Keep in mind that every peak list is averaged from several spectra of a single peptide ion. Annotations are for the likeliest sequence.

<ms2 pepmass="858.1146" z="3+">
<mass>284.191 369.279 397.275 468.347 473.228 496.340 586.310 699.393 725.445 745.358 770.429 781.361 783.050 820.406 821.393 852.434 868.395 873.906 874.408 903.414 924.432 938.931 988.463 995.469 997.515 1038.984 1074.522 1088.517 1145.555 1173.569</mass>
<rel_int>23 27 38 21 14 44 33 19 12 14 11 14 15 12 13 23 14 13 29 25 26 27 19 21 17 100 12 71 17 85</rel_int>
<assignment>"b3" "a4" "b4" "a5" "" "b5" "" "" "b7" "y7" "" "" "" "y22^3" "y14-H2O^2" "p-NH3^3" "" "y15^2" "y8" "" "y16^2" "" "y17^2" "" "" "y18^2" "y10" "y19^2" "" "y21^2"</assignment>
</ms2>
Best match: LLGLVTQTSVYHWSIEGDSEPLK (90%)
Modified residues: none; Matched intensity: 72%; Bonds covered: 11 of 22

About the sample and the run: Species: Zea mays. Method used for fragmentation: CID.